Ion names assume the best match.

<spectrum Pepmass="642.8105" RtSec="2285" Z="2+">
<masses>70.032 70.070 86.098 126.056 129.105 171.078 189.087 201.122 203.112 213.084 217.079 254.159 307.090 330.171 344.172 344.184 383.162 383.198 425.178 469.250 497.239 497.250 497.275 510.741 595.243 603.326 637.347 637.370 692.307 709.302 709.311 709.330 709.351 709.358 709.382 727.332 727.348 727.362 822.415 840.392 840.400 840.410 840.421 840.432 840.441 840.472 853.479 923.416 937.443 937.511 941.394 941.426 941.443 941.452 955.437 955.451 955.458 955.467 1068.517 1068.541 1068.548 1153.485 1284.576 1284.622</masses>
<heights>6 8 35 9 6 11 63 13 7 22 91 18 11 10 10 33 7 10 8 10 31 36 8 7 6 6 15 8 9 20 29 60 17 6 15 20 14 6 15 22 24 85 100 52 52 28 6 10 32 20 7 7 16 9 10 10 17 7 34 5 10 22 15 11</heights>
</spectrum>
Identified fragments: 86.10: imm L/I, 189.09: a2, 217.08: b2, 330.17: b3, 344.18: y3, 497.25: int PREN, 510.74: b9-H2O++, 709.33: int PRENPD, 822.42: y7-H2O, 840.42: y7, 923.42: b8-H2O, 937.44: y8-H2O, 941.43: b8, 955.45: y8, 1068.54: y9
Shortlist:
  SEIDPRENPDL (probable, 90%)
Mass error: +5.5 ppm; Cleavages seen: 4 of 10; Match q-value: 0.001; Source protein: Tetratricopeptide repeat protein 4 (TTC4, O95801); Organism: Homo sapiens; Neutral mass: 1283.606 Da; Stretches of unproven order: S1-E2, P5-N8, P9-L11

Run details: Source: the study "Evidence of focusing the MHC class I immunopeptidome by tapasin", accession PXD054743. The material is from Homo sapiens. The sample: strain: LCL 721.220; material: B-lymphoblast cell line; genotype: HLA-B*44:05 W147A mutant with tapasin; extract: MHC class I immunoaffinity purified peptides, acid eluted; fraction: 1. Keep in mind that nobody digested this sample with a protease before measuring it. Acquisition was done on TripleTOF 5600.